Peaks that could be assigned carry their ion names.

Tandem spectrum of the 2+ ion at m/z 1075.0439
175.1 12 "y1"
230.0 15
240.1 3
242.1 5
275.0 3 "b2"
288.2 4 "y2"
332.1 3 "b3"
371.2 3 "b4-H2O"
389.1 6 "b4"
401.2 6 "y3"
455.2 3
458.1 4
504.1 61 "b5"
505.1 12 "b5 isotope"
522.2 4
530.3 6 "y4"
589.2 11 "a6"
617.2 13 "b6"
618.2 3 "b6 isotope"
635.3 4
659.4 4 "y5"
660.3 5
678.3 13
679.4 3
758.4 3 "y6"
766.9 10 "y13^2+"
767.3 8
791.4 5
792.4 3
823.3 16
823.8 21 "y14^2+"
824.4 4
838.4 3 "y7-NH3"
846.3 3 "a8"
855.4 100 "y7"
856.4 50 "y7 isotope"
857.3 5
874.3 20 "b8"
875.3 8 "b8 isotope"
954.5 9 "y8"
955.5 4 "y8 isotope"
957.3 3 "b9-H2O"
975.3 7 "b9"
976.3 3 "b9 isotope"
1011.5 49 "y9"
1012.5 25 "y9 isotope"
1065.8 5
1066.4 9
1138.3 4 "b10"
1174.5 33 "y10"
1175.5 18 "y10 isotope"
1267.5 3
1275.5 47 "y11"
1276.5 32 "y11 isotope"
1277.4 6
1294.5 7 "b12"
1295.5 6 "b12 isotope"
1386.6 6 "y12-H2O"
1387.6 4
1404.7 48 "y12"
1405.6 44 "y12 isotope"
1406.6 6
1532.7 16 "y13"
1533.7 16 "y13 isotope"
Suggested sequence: (-17.03)-QYGGDIKETYGVPVEEILR (high)
Elemental formula: C97H149N23O32 | Theoretical neutral mass: 2148.0739 Da | Precursor error: -0.3 ppm | Share of listed intensity explained: 85% | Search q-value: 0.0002 | Order not shown by the fragments: Q1-Y2

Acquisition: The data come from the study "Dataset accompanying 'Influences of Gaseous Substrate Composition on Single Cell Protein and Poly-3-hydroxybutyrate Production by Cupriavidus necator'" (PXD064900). Sample from Cupriavidus necator H16. Recorded for this sample: strain: H16 (ATCC 17699); material: cell pellet; medium: defined minimal medium DSM 55 modified. The protease used was trypsin. The spectra were recorded on Orbitrap Fusion Lumos. MS2 resolution: low (0.5 m/z tolerance).